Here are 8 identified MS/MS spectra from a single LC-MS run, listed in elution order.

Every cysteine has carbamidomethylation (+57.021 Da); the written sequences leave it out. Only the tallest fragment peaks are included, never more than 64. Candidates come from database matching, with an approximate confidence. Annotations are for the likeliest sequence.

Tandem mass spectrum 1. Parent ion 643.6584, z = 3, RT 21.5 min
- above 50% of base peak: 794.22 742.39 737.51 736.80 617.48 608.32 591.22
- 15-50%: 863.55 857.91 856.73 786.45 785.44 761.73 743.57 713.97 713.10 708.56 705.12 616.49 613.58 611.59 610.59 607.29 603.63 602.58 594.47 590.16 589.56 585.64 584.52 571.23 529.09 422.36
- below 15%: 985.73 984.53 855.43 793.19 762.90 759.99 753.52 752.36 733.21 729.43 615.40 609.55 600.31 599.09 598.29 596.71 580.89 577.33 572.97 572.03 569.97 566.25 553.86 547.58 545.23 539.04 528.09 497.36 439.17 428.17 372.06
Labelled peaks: 497.36 [y4], 584.52 [y5 +S], 742.39 [y7 +TG], 855.43 [y8 +L], 984.53 [y9 +E], 736.80 [y14^2+], 591.22 [y17^3+ +GQL], 571.23 [b7], 594.47 [b12^2+], 785.44 [b16^2+], 743.57 [y7 13C]
Sequence: GTGQLGGM(+15.99)KVELTGSHNAR
Match confidence: 0.99
Alternatives: none close

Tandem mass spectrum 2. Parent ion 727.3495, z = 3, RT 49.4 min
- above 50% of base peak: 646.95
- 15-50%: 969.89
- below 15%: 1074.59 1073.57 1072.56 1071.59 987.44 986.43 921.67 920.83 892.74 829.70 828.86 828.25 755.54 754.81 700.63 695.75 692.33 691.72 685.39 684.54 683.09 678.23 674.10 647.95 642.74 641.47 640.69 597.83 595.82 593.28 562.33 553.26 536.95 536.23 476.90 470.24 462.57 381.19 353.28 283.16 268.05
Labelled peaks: 828.86 [y14^2+], 969.89 [y17^2+ +PGK], 646.95 [y17^3+], 684.54 [y18^3+ +I]
Sequence: EIPGKFSVQAHGSCCVFTR
Match confidence: 0.90
Alternatives: none close

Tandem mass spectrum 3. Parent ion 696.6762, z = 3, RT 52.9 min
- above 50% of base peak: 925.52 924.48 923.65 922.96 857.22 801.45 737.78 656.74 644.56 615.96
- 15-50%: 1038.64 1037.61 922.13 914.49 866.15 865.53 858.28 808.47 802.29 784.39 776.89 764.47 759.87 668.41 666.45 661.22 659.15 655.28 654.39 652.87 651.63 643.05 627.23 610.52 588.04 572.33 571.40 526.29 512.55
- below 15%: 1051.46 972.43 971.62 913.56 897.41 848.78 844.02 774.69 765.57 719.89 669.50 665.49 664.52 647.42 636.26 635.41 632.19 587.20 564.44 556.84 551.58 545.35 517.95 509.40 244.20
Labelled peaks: 764.47 [y6], 924.48 [y7 +C], 1037.61 [y8 +I], 588.04 [y9^2+ +H], 644.56 [y10^2+ +L], 737.78 [y12^2+ +GE], 865.53 [y14^2+ +QK], 922.96 [y15^2+ +D], 615.96 [y15^3+], 244.20 [b2 +NE], 914.49 [b8], 1051.46 [b9 +H], 526.29 [b9^2+], 572.33 [b14^3+], 922.13 [b15^2+ +Q], 971.62 [b16^2+ +V], 655.28 [b6-17], 784.39 [b7-17], 801.45 [y13^2+ or b7], 925.52 [y7 13C]
Sequence: NEDQKGELHICLNYQVK
Match confidence: 0.99
Alternatives: none close

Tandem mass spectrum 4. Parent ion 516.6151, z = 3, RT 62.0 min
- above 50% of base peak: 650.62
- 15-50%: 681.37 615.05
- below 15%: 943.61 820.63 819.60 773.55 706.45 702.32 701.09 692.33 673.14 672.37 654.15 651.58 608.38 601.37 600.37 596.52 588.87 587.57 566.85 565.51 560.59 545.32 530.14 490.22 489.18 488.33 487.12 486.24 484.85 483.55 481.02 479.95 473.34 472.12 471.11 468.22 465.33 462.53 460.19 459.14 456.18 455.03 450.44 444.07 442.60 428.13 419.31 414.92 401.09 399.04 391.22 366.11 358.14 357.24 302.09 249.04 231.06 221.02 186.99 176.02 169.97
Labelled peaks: 357.24 [y3 +PLK], 414.92 [y7^2+], 465.33 [y8^2+ +T], 565.51 [y10^2+ +AE], 615.05 [y11^2+ +V], 650.62 [y12^2+ +A], 701.09 [y13^2+ +T], 249.04 [b2 +FT], 490.22 [b5 +AVA], 596.52 [b11^2+], 302.09 [b3-18], 587.57 [b11-18^2+], 221.02 [a2], 358.14 [y3 13C]
Sequence: FTAVAETDLKDPLK
Match confidence: 0.99
Alternatives: none close

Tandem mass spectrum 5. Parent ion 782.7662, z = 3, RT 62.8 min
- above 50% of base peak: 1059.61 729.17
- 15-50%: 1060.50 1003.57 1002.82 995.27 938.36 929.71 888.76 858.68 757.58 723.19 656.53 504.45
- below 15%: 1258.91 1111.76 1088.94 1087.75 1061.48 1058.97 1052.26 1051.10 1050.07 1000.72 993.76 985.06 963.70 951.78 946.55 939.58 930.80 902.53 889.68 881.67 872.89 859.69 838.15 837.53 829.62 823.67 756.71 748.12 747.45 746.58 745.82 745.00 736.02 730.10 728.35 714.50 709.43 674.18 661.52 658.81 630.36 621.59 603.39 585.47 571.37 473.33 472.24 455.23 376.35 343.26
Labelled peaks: 585.47 [y5], 656.53 [y6 +A], 757.58 [y7 +T], 858.68 [y8 +T], 929.71 [y9 +A], 1000.72 [y10 +A], 1087.75 [y11 +S], 723.19 [y15^2+], 888.76 [y18^2+ +SED], 1002.82 [y20^2+ +EV], 1058.97 [y21^2+ +I], 343.26 [b3 +TKI], 571.37 [b5 +EV], 902.53 [b8 +SED], 630.36 [b12^2+], 674.18 [b13^2+ +S], 709.43 [b14^2+ +A], 745.00 [b15^2+ +A], 881.67 [b18^2+ +TTA], 1051.10 [b21^2+ +ILI], 993.76 [y20-18^2+], 621.59 [b12-18^2+], 736.02 [b15-18^2+], 472.24 [b4 or y4], 938.36 [y19^2+ or b19^2+], 859.69 [y8 13C], 930.80 [y9 13C], 1088.94 [y11 13C]
Sequence: TKIEVSEDGTKASAATTAILIAR
Match confidence: 0.99
Alternatives: none close

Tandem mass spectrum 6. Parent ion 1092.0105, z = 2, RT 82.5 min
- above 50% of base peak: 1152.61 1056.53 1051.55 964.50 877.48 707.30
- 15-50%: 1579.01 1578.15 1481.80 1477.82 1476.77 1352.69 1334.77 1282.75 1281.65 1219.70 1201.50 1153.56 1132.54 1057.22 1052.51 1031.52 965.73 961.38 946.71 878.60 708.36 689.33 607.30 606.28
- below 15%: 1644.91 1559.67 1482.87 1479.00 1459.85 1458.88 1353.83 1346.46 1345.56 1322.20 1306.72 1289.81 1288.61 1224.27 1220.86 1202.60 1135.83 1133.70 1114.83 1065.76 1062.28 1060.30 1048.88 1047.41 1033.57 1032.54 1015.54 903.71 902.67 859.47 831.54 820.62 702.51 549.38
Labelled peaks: 549.38 [y5], 606.28 [y6 +G], 707.30 [y7 +T], 820.62 [y8 +I], 877.48 [y9 +G], 964.50 [y10 +S], 1051.55 [y11 +S], 1152.61 [y12 +T], 1281.65 [y13 +E], 1352.69 [y14 +A], 1481.80 [y15 +E], 1644.91 [y16 +Y], 702.51 [b5], 831.54 [b6 +E], 1031.52 [b8 +AE], 1132.54 [b9 +T], 1219.70 [b10 +S], 1306.72 [b11 +S], 1476.77 [b13 +GI], 689.33 [y7-18], 859.47 [y9-18], 1201.50 [b10-18], 1288.61 [b11-18], 1345.56 [b12-18], 607.30 [y6 13C], 708.36 [y7 13C], 878.60 [y9 13C], 1032.54 [b8 13C], 1052.51 [y11 13C], 1133.70 [b9 13C], 1153.56 [y12 13C], 1202.60 [b10-18 13C], 1220.86 [b10 13C], 1282.75 [y13 13C], 1353.83 [y14 13C], 1477.82 [b13 13C], 1482.87 [y15 13C]
Sequence: YVYLYEAETSSGITGTADSR
Match confidence: 0.99
Alternatives: none close

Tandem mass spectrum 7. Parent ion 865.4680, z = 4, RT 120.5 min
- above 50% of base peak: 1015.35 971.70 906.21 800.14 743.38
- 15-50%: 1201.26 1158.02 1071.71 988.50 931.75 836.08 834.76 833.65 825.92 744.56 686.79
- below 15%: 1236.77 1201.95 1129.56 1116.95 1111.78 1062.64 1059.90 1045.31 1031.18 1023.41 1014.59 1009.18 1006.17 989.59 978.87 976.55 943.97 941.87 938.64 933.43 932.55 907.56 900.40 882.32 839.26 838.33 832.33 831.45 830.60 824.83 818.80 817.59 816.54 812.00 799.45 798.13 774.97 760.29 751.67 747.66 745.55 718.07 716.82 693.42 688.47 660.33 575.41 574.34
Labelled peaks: 686.79 [y12^2+], 743.38 [y13^2+ +L], 1014.59 [y18^2+], 1059.90 [b9], 660.33 [b12^2+ +SGD], 716.82 [b13^2+ +L], 760.29 [b14^2+ +S], 882.32 [b16^2+ +ML], 988.50 [b18^2+ +VL], 931.75 [y8 or b17^2+]
Sequence: MKILELPYASGDLSMLVLLPDEVSGLERIEK
Match confidence: 0.90
Alternatives: none close

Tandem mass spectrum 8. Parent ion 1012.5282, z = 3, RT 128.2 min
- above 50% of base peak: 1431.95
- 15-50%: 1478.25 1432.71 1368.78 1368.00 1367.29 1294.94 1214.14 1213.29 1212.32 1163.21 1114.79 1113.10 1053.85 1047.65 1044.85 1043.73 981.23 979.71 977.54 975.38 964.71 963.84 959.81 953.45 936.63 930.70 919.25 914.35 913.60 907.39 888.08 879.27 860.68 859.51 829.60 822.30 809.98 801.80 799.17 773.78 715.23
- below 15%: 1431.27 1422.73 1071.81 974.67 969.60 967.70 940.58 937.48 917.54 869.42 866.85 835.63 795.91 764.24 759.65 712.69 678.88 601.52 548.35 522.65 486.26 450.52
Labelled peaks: 450.52 [y4], 712.69 [y6 +VY], 859.51 [y7 +M(+15.99)], 930.70 [y8 +A], 1043.73 [y9 +L], 522.65 [y9^2+], 1114.79 [y10 +A], 764.24 [y14^2+], 869.42 [y16^2+ +PL], 936.63 [b8], 799.17 [b14^2+], 1053.85 [b19^2+], 1212.32 [b22^2+ +AM(+15.99)V], 1367.29 [b24^2+ +YM(+15.99)], 1431.27 [b26^2+ +GA], 913.60 [y8-17], 1044.85 [b19-18^2+], 860.68 [y7 13C], 937.48 [b8 13C]
Sequence: VQHTNENILYSPLSIIVALAM(+15.99)VYM(+15.99)GAR
Match confidence: 0.99
Alternatives: none close

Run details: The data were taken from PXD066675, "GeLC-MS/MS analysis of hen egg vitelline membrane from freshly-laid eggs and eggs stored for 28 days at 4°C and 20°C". The sample was prepared from Gallus gallus. Sample details: strain: Lohmann Tradition laying hens; material: egg vitelline membrane; time: 0 days (freshly laid); treatment: none (freshly laid). Proteolysis was carried out with trypsin. Spectrometer: LTQ Orbitrap Velos. Fragments were measured at unit resolution, so match them within 0.5 m/z.